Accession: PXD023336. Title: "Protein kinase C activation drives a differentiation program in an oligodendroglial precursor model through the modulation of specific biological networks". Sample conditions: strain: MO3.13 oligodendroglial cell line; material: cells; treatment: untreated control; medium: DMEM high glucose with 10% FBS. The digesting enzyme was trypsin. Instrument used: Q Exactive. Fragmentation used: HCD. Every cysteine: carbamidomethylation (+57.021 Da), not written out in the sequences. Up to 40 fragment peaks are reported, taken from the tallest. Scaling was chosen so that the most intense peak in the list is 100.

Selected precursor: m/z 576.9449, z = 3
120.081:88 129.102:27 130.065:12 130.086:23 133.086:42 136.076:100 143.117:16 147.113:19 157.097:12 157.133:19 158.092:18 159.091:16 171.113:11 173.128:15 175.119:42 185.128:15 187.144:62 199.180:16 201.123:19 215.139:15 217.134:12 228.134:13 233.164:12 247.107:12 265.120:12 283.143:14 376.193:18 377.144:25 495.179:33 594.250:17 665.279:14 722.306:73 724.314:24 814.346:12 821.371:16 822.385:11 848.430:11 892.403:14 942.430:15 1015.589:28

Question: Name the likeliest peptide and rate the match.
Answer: LAYFNDIAVGAVCCR
How sure: high, 99%

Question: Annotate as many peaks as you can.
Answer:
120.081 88 immonium F
129.102 27 internal VG-CO
130.065 12 none
130.086 23 none
133.086 42 none
136.076 100 immonium Y
143.117 16 internal AV-CO
147.113 19 none
157.097 12 internal VG
157.133 19 a2
158.092 18 y1-NH3
159.091 16 none
171.113 11 internal AV
173.128 15 none
175.119 42 y1
185.128 15 b2
187.144 62 none
199.180 16 none
201.123 19 none
215.139 15 none
217.134 12 none
228.134 13 internal AVG
233.164 12 none
247.107 12 none
265.120 12 none
283.143 14 none
376.193 18 none
377.144 25 internal FND
495.179 33 y3
594.250 17 y4
665.279 14 y5
722.306 73 y6
724.314 24 none
814.346 12 none
821.371 16 y7
822.385 11 none
848.430 11 none
892.403 14 y8
942.430 15 none
1015.589 28 none

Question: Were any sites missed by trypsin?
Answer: None present.

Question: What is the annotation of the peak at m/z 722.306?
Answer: The signal at m/z 722.306 is annotated y6: the last 6 residues (GAVCCR), charge 1+.

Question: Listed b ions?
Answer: b2.